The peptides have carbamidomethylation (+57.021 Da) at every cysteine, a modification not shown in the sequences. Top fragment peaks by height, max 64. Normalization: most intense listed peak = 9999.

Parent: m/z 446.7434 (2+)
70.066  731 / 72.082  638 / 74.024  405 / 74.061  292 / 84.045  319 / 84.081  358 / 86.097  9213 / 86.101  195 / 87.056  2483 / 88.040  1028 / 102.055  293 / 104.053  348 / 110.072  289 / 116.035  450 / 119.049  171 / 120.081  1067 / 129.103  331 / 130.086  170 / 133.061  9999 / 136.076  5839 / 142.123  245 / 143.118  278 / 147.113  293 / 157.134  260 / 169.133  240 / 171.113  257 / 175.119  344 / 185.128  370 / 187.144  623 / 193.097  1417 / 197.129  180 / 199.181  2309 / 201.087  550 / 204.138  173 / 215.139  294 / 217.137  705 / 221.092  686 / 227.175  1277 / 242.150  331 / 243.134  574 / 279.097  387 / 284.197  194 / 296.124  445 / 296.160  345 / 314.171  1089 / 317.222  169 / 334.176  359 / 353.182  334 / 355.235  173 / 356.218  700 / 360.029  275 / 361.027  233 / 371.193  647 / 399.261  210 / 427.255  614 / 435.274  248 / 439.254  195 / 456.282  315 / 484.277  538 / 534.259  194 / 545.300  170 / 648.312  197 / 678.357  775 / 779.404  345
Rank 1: IIEALGYN, firm, 99%
Neutral mass: 891.472 Da | Stretches of unproven order: L5-G6
Identified fragments:
70.066  731 "unknown" / 72.082  638 "unknown" / 74.024  405 "unknown" / 74.061  292 "unknown" / 84.045  319 "Imm-E-H2O" / 84.081  358 "unknown" / 86.097  9213 "Imm-L/I" / 86.101  195 "unknown" / 87.056  2483 "Imm-N" / 88.040  1028 "unknown" / 102.055  293 "Imm-E" / 104.053  348 "unknown" / 110.072  289 "unknown" / 116.035  450 "y1-NH3" / 119.049  171 "unknown" / 120.081  1067 "unknown" / 129.103  331 "unknown" / 130.086  170 "unknown" / 133.061  9999 "y1" / 136.076  5839 "Imm-Y" / 142.123  245 "unknown" / 143.118  278 "internal-LG-CO" / 147.113  293 "unknown" / 157.134  260 "internal-AL-CO" / 169.133  240 "unknown" / 171.113  257 "internal-LG" / 175.119  344 "unknown" / 185.128  370 "internal-AL" / 187.144  623 "unknown" / 193.097  1417 "internal-GY-CO" / 197.129  180 "unknown" / 199.181  2309 "a2" / 201.087  550 "internal-EA" / 204.138  173 "unknown" / 215.139  294 "internal-IE-CO" / 217.137  705 "unknown" / 221.092  686 "internal-GY" / 227.175  1277 "b2" / 242.150  331 "internal-ALG" / 243.134  574 "internal-IE" / 279.097  387 "y2-NH3" / 284.197  194 "unknown" / 296.124  445 "y2" / 296.160  345 "internal-IEA-H2O" / 314.171  1089 "internal-IEA" / 317.222  169 "unknown" / 334.176  359 "internal-LGY" / 353.182  334 "unknown" / 355.235  173 "unknown" / 356.218  700 "b3" / 360.029  275 "unknown" / 361.027  233 "unknown" / 371.193  647 "internal-EALG" / 399.261  210 "a4" / 427.255  614 "b4" / 435.274  248 "unknown" / 439.254  195 "unknown" / 456.282  315 "unknown" / 484.277  538 "unknown" / 534.259  194 "unknown" / 545.300  170 "unknown" / 648.312  197 "unknown" / 678.357  775 "unknown" / 779.404  345 "unknown"

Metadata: Digestion was done with trypsin. Fragmentation was done with HCD.